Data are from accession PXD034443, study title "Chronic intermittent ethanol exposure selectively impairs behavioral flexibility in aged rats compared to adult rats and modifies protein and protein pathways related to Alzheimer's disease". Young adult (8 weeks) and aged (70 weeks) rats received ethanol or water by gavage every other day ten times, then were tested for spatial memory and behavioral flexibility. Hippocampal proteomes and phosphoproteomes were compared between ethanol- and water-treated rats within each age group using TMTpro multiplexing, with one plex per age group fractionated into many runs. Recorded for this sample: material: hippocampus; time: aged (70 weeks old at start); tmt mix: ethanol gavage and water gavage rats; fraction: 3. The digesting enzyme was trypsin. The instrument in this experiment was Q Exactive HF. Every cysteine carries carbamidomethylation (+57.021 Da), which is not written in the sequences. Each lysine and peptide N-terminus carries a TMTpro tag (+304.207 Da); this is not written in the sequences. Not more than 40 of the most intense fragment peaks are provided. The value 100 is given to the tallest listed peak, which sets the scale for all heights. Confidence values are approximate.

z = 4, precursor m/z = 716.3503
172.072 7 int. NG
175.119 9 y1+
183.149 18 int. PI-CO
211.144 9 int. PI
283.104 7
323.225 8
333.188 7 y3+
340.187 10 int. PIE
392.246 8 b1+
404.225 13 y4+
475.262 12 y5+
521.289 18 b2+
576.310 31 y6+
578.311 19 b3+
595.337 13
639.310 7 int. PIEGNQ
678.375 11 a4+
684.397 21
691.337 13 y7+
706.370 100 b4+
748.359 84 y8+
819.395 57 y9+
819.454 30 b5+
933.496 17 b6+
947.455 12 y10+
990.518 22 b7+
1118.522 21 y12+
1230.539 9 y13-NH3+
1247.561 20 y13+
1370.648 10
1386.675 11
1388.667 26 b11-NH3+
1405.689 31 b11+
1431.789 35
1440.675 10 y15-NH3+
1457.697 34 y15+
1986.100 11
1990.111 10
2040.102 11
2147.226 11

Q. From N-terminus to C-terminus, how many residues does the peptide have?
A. It has 26 residues.

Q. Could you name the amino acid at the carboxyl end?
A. It is arginine (R).

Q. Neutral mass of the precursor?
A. Evaluating 4 × (m/z − 1.00728) gives 2861.372 Da.

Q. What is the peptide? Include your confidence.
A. SEGQLNGETNAPIEGNQAGDTAASAR (99%)